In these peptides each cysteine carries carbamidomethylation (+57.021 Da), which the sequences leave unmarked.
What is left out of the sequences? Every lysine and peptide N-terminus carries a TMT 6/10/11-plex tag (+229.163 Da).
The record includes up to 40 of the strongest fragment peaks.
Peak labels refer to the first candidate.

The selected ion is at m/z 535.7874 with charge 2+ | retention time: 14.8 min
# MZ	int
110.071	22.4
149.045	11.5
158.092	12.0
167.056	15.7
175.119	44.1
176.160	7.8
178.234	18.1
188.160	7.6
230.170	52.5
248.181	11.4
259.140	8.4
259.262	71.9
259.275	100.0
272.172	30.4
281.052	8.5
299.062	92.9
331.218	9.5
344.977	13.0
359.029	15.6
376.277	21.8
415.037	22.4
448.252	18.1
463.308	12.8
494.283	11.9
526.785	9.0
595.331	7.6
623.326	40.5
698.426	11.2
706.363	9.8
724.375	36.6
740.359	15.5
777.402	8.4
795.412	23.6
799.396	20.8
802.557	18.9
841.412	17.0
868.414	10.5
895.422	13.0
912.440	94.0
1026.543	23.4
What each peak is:
| m/z | ion |
|---|---|
| 175.119 | y1 +R |
| 448.252 | y4 +TAT |
| 740.359 | y6 +YE |
| 331.218 | b1 +T |
| 494.283 | b2 +Y |
| 623.326 | b3 +E |
| 724.375 | b4 +T |
| 795.412 | b5 +A |
| 158.092 | y1-NH3 |
| 259.140 | y2-NH3 |
| 706.363 | b4-H2O |
| 777.402 | b5-H2O |
| 595.331 | a3 |
| 526.785 | parent-H2O^2 |
| 230.170 | intact tag |
Best match: TYETATR
Match probability: 0.99
Calculated mass: 1069.5607 Da
Explained intensity: 31%
Source protein: Protein AroA(G) (aroA, P39912)
Protein's organism: Bacillus subtilis
Residues whose order the peaks leave open: none

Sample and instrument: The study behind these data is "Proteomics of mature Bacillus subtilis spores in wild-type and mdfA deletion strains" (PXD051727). The analysed material came from Bacillus subtilis PY79. The sample: strain: PY79; material: mature spores; extract: high pH reversed-phase peptide fraction; fraction: 3. The peptides result from digestion with trypsin. The measurements were made on Orbitrap Fusion.